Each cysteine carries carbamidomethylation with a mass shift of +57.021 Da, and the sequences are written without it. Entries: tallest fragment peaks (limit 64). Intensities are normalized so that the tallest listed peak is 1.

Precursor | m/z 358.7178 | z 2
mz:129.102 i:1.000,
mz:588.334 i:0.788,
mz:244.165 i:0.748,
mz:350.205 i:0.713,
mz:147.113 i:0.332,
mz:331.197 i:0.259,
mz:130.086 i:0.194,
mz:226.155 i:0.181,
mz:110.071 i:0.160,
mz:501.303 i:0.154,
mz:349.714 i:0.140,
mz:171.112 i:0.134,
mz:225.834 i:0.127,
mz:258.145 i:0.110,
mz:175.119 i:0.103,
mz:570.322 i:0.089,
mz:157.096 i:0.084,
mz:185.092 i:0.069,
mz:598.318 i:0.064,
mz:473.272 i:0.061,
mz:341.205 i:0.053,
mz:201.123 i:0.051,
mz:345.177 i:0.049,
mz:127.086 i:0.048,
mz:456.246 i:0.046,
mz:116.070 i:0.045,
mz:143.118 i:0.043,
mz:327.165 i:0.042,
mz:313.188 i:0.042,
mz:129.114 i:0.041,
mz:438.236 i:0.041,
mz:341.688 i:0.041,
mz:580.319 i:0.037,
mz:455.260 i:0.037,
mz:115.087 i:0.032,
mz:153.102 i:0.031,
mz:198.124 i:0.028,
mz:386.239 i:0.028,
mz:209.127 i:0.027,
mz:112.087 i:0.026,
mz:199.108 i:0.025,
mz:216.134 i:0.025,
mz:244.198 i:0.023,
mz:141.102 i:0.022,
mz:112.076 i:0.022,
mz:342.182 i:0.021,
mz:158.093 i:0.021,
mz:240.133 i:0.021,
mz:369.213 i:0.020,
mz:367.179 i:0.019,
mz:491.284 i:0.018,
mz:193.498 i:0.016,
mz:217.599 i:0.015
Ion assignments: {"y(1) +K": 147.113, "y(2) +P": 244.165, "y(3) +S": 331.197, "y(5) +GI": 501.303, "y(6) +S": 588.334, "b(2) +KS": 216.134, "b(4) +GI": 386.239, "b(5) +S": 473.272, "b(6) +P": 570.322, "y(1)-H2O": 129.102, "y(1)-NH3": 130.086, "y(2)-H2O": 226.155, "y(3)-H2O": 313.188, "b(2)-H2O": 198.124, "b(2)-NH3": 199.108, "b(4)-NH3": 369.213, "b(5)-H2O": 455.260, "b(5)-NH3": 456.246, "precursor-H2O^2": 349.714, "precursor-NH3^2": 350.205, "int. GI-CO": 143.118, "int. SP-CO": 157.096, "int. GI": 171.112, "int. SP": 185.092, "int. IS": 201.123, "int. SGI-H2O": 240.133, "int. SGI": 258.145, "int. SGIS": 345.177}
Top hit: KSGISPK (probable)
Mods: none; Formula: C31H57N9O10; Precursor error: -2.5 ppm; Share of listed intensity explained: 83%; Bond coverage: 5 of 6; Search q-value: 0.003; Neutral mass: 715.421 Da

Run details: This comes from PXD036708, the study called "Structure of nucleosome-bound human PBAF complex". Source species: Homo sapiens. Structural study of the recombinant 13-subunit human PBAF chromatin remodeling complex bound to an in vitro acetylated nucleosome in the ADP-BeF3 state. Cross-linking mass spectrometry of the PBAF-nucleosome complex supported cryo-EM model building; the three runs are repeat injections of one cross-linked sample. Recorded for this sample: strain: Expi293F; material: purified recombinant PBAF complex bound to acetylated nucleosome; treatment: DSS cross-linking with ADP-BeF3. The protease here was trypsin. MS instrument: Q Exactive | fragmentation: HCD.